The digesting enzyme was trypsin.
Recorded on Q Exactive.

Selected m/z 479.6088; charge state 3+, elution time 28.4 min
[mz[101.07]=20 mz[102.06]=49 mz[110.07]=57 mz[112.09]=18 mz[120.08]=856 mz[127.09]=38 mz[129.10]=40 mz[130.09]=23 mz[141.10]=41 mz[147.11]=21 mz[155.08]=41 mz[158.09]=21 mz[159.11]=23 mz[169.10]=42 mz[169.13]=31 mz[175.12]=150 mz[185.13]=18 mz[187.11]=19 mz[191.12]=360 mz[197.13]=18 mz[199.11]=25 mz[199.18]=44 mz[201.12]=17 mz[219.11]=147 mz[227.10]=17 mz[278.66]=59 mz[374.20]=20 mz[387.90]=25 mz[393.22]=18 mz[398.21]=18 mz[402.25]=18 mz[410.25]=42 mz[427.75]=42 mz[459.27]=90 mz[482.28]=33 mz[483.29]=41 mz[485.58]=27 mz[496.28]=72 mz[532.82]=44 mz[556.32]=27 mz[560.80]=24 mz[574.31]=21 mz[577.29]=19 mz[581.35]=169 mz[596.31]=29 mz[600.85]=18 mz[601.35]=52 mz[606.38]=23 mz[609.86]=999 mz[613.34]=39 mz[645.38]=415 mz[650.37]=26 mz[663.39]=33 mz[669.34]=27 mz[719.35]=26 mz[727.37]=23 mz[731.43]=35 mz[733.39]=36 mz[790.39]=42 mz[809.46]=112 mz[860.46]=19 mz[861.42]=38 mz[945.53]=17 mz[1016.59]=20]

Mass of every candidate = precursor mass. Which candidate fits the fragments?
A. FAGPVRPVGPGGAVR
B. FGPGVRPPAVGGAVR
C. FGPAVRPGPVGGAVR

Candidate A: FAGPVRPVGPGGAVR.

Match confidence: 99%
Peak labels: 175.12 -> y1; 402.25 -> y4; 459.27 -> y5; 556.32 -> y6; 278.66 -> y6^2; 613.34 -> y7; 809.46 -> y9; 483.29 -> y10^2; 532.82 -> y11^2; 581.35 -> y12^2; 387.90 -> y12^3; 609.86 -> y13^2; 645.38 -> y14^2; 219.11 -> b2; 158.09 -> y1-NH3; 596.31 -> y7-NH3; 601.35 -> y13-NH3^2; 191.12 -> a2; 127.09 -> internal-GP-CO; 155.08 -> internal-GP; 169.13 -> internal-PV-CO; 197.13 -> internal-PV; 410.25 -> internal-GPVR; 606.38 -> internal-PVRPVG; 112.09 -> immonium R-NH3; 120.08 -> immonium F